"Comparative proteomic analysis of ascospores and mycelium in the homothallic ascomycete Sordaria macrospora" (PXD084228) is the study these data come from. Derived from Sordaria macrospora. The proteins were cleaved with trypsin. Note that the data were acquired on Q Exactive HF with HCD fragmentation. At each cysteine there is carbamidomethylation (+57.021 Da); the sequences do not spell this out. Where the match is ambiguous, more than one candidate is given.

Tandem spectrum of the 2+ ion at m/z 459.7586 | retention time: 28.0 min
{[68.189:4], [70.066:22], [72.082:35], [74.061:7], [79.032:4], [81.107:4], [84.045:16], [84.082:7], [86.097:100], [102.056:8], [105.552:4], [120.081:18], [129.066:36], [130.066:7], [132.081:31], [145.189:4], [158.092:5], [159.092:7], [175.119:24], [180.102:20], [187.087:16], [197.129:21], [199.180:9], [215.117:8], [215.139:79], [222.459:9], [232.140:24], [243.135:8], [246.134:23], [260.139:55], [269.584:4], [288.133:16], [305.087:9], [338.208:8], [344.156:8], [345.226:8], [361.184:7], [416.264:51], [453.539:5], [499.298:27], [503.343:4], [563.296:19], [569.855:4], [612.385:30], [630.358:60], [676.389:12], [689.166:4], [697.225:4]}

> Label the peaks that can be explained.
175.119: y1, 232.140: y2, 345.226: y3, 416.264: y4, 563.296: y5, 676.389: y6, 243.135: b2, 158.092: y1-NH3, 215.117: y2-NH3, 499.298: y5-CH4SO, 612.385: y6-CH4SO, 338.208: b3-H2O, 102.056: a1, 215.139: a2, 84.045: immonium E-H2O, 86.097: immonium L/I

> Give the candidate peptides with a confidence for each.
EILM[+15.9949]AIGR (prob. 99%)